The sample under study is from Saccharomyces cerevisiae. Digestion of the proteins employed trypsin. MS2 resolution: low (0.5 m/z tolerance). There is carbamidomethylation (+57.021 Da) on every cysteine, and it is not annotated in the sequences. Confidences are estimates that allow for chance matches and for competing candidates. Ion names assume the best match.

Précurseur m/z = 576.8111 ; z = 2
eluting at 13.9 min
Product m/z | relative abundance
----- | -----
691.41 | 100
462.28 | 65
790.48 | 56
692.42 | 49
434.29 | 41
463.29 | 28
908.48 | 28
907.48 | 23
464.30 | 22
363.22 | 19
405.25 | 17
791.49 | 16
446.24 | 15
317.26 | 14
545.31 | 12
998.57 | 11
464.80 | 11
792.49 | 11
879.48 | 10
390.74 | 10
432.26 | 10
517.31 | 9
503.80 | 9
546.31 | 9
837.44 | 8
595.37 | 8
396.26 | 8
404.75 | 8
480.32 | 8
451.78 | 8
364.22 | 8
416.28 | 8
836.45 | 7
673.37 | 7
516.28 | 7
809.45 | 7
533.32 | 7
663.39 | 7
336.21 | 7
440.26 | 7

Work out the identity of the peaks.
317.26 is y_3 +AVK, 480.32 is y_4 +Y, 691.41 is y_6 +PN, 790.48 is y_7 +V, 998.57 is y_9 +AH, 363.22 is b_4, 462.28 is b_5 +V, 673.37 is b_7 +PN, 836.45 is b_8 +Y, 907.48 is b_9 +A, 503.80 is b_10^2 +V, 434.29 is a_5, 879.48 is a_9, 692.42 is y_6+i, 791.49 is y_7+i

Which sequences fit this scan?
GPAHVPNYAVK
Chance of being right: 0.99